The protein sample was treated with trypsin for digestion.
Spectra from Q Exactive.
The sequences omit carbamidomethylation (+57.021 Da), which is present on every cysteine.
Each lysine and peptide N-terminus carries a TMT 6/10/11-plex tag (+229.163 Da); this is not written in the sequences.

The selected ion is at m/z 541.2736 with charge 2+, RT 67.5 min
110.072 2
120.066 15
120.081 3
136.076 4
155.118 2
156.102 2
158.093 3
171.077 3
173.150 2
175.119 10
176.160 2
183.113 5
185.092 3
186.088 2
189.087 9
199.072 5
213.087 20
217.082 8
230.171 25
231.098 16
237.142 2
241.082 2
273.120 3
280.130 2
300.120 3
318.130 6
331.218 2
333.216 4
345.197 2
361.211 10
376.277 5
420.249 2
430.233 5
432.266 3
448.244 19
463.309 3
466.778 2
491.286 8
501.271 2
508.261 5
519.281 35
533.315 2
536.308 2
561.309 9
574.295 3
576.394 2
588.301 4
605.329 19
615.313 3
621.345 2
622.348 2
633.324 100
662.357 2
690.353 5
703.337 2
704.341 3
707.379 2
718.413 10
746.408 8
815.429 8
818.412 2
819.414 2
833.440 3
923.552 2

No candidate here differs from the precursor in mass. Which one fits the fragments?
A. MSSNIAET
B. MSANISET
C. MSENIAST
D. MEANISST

Choice B (MSANISET).

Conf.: 99%
Ions assigned:
m/z 633.324: b4
m/z 519.281: b3
m/z 230.171: cleaved tag
m/z 448.244: b2
m/z 605.329: a4
m/z 231.098: y2-H2O
m/z 120.066: y1
m/z 718.413: a5
m/z 361.211: b1
m/z 189.087: internal SE-CO
m/z 746.408: b5
m/z 815.429: b6-H2O
m/z 217.082: internal SE
m/z 491.286: a3
m/z 318.130: y3-H2O
m/z 430.233: b2-H2O
m/z 199.072: internal SE-H2O
m/z 333.216: a1
m/z 833.440: b6
m/z 615.313: b4-H2O
m/z 158.093: internal AN-CO
m/z 273.120: internal SAN
m/z 420.249: a2
m/z 501.271: b3-H2O
m/z 186.088: internal AN